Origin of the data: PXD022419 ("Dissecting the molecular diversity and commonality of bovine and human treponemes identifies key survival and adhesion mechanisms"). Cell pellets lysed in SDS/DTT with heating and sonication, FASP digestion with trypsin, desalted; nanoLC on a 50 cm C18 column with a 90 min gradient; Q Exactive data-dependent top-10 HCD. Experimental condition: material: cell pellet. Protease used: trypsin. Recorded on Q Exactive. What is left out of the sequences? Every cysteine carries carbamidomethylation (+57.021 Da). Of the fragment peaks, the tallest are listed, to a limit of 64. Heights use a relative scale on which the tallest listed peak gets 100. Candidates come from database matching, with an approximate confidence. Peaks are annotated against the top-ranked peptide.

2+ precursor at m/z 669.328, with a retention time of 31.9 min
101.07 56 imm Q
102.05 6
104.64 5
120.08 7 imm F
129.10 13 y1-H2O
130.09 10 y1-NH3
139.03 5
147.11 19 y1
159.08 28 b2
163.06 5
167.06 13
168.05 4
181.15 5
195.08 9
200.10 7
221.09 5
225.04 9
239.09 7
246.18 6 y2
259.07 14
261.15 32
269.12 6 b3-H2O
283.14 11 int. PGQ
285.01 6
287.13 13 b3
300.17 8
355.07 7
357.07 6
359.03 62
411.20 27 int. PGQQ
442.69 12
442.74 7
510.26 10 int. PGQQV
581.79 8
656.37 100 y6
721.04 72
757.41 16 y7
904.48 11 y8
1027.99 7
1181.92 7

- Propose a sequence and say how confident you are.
    SAQM[Oxidation]FTPGQQVK: 99%

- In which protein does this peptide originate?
  Transcription termination/antitermination protein NusG (nusG, A0AA87TGF6, Treponema medium), residues 127 to 138.

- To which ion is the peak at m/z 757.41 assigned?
  The signal at m/z 757.41 is annotated y7: the last 7 residues (TPGQQVK), charge 1+.

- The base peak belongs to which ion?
  Ion: y6. m/z: 656.37. Corresponds to the last 6 residues (PGQQVK), charge 1+.

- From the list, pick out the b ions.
  b2 and b3.